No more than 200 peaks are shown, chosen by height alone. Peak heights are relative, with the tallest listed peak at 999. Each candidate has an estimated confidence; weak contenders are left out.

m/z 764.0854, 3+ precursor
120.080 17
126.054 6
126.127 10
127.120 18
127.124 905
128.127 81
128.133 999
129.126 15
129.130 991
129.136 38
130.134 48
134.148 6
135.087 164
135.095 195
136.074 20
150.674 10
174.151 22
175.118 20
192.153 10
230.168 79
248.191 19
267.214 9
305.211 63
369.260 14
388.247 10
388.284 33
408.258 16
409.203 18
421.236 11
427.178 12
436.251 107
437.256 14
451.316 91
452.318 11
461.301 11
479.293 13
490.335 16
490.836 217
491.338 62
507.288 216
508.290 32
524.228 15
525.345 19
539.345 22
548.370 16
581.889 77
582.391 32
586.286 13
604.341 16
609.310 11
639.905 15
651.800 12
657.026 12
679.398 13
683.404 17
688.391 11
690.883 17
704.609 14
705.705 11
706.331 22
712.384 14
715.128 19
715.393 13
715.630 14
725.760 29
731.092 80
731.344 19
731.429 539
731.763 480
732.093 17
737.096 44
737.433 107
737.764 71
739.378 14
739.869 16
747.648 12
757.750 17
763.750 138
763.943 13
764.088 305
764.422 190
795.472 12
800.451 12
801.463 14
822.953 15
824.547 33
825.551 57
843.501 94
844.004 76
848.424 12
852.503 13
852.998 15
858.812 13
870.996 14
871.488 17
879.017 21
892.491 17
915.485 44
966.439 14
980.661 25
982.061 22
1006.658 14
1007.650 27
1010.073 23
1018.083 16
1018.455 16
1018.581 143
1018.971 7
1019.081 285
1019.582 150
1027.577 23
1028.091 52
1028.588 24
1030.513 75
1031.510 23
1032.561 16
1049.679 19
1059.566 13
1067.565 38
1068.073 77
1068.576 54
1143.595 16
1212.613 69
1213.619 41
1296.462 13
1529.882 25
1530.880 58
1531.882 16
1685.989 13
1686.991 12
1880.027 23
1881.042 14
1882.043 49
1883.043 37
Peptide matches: {"(tmtpro)-MAPPVDDLS(ph)PK(tmtpro)K(tmtpro)": "99%"}
Elemental formula: C81[13C]21H172N17[15N]6O30PS
Bonds covered: 9 of 11
Organism: Homo sapiens
Order not fixed by the main ion series: P4-V5, P10-K11
Ion assignments:
126.127 → tag reporter
127.120 → tag reporter
127.124 → tag reporter
128.127 → tag reporter
128.133 → tag reporter
129.126 → tag reporter
129.130 → tag reporter
129.136 → tag reporter
130.134 → tag reporter
134.148 → tag reporter
305.211 → cleaved tag
408.258 → a1
409.203 → internal-PPVD
427.178 → internal-PVDD
436.251 → b1
437.256 → b1 M+1
451.316 → y1
452.318 → y1 M+1
479.293 → a2
490.836 → y3 2+
491.338 → y3 2+ M+1
507.288 → b2
508.290 → b2 M+1
524.228 → internal-PPVDD
525.345 → y4-H3PO4 2+
581.889 → y5-H3PO4 2+
582.391 → y5-H3PO4 2+ M+1
604.341 → b3
688.391 → y6 2+
731.429 → p-H3PO4 3+
731.763 → p-H3PO4 3+ M+1
732.093 → p-H3PO4 3+ M+2
764.088 → p 3+
764.422 → p 3+ M+1
800.451 → b5
843.501 → y10-H3PO4 2+
844.004 → y10-H3PO4 2+ M+1
871.488 → b11-H3PO4 2+
879.017 → y11-H3PO4 2+
892.491 → y10 2+
915.485 → b6
980.661 → y3
1030.513 → b7
1031.510 → b7 M+1
1049.679 → y4-H3PO4
1143.595 → b8
1212.613 → b9-H3PO4
1213.619 → b9-H3PO4 M+1
1685.989 → y10-H3PO4
1686.991 → y10-H3PO4 M+1

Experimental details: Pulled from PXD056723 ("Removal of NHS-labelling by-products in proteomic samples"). The study covers Homo sapiens and Bos taurus. Experimental condition: strain: Expi293; material: cell line tryptic peptides; treatment: pooled quench conditions; extract: phosphopeptide enriched (Zr IMAC); pooled channels: Tris, hydroxylamine, methylamine quench. Peptides were generated by digestion with trypsin. Acquisition: HCD on Orbitrap Ascend.